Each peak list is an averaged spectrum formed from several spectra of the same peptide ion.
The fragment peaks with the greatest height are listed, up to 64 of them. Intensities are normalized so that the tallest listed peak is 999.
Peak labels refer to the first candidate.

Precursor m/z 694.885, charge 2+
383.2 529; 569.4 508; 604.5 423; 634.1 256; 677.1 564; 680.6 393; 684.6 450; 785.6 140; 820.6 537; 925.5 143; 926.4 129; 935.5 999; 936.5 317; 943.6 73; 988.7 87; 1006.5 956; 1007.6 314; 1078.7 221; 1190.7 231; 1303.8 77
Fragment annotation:
b4+	383.2
b6+	569.4
y6+	604.5
b8+	785.6
y8+	820.6
b10-H2O+	925.5
y9+	935.5
y9+ iso1	936.5
b10+	943.6
y10-H2O+	988.7
y10+	1006.5
y10+ iso1	1007.6
y12+	1190.7
y13+	1303.8
Candidate: (me2)-GILAADESTGTIGK(me2)
ID confidence: 0.99
PTMs: dimethylation on the N-terminus and dimethylation on K14
Chemical formula: C60H105N15O22
Monoisotopic mass: 1387.7559 Da
Explained intensity: 73%
Cleavages seen: 7 of 13
Residues the ladder does not order: L3-A4, E7-S8, T9-G10, T11-K14

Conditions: Material from Arabidopsis thaliana was analysed. The data were collected using CID fragmentation. The fragment scans are low resolution (about ±0.5 m/z).